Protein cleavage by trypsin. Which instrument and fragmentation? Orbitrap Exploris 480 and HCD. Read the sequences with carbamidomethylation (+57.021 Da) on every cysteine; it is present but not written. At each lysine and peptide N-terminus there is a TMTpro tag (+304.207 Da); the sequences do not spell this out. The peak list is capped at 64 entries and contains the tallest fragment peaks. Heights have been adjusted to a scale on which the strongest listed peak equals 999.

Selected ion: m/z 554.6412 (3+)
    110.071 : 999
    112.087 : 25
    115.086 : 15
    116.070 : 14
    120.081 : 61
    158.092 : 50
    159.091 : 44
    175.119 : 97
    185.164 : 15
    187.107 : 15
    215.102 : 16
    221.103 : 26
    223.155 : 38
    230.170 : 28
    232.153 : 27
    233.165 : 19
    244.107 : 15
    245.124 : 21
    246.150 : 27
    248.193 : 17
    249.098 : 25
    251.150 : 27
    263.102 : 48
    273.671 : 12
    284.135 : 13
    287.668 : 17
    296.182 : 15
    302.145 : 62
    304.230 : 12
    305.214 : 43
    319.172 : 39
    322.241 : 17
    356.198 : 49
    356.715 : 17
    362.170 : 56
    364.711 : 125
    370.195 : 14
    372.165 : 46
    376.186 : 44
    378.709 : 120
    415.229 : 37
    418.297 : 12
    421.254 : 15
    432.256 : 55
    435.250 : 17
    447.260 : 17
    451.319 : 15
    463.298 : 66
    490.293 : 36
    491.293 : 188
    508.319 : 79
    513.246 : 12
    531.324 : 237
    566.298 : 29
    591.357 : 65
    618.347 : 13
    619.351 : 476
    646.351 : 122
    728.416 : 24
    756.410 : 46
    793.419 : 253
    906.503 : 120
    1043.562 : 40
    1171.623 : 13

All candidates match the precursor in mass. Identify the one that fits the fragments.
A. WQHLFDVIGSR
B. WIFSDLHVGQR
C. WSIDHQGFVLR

A
Ion matches (b and y): 15 for A, 3 for B and 5 for C.

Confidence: 99%
Matched peaks: 175.12 y1; 319.17 y3; 432.26 y4; 531.32 y5; 646.35 y6; 793.42 y7; 906.50 y8; 1043.56 y9; 1171.62 y10; 491.29 b1; 619.35 b2; 756.41 b3; 378.71 b3^2; 435.25 b4^2; 566.30 b6^2; 158.09 y1-NH3; 245.12 y2-NH3; 302.15 y3-NH3; 415.23 y4-NH3; 370.20 b3-NH3^2; 463.30 a1; 591.36 a2; 728.42 a3; 187.11 internal DV-CO; 215.10 internal DV; 223.16 internal HL-CO; 251.15 internal HL; 263.10 internal FD; 362.17 internal FDV; 376.19 internal LFD; 513.25 internal HLFD; 110.07 immonium H; 112.09 immonium R-NH3; 120.08 immonium F; 159.09 immonium W; 305.21 cleaved tag